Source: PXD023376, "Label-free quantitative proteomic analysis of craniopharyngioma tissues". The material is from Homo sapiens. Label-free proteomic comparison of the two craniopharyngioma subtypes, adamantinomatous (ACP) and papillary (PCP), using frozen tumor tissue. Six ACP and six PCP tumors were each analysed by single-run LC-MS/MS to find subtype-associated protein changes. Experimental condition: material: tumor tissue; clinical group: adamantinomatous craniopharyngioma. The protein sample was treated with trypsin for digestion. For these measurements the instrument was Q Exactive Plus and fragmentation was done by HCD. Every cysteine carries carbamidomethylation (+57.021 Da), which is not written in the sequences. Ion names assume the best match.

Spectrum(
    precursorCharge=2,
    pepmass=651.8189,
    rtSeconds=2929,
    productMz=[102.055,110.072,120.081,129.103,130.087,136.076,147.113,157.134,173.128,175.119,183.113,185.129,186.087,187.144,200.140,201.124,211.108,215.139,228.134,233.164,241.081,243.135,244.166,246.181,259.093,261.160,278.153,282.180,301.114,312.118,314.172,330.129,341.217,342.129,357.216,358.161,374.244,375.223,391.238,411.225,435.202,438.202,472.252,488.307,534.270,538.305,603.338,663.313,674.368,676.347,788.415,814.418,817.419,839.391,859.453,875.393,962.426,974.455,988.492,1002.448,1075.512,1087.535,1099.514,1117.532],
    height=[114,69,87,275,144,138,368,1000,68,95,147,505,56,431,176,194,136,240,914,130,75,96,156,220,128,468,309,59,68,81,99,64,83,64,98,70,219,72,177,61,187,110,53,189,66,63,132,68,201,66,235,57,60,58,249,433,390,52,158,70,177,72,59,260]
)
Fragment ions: 147.11 is y1, 435.20 is y3, 534.27 is y4, 663.31 is y5, 875.39 is y7, 438.20 is y7 2+, 962.43 is y8, 1075.51 is y9, 228.13 is b2, 341.22 is b3, 129.10 is y1-H2O, 130.09 is y1-NH3, 211.11 is b2-NH3, 411.23 is b4-NH3, 200.14 is a2, 342.13 is internal PDE, 102.06 is E immonium
Match: INISPDEVCQK
ID confidence: 99%
Modifications: only the fixed ones | Elemental formula: C54H91N15O20S | Intensity explained: 33% | Bonds covered: 7 of 10 | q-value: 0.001 | Species: Homo sapiens | Neutral mass: 1301.623 Da | Residues whose order the peaks leave open: I1-N2, P5-D6, C9-Q10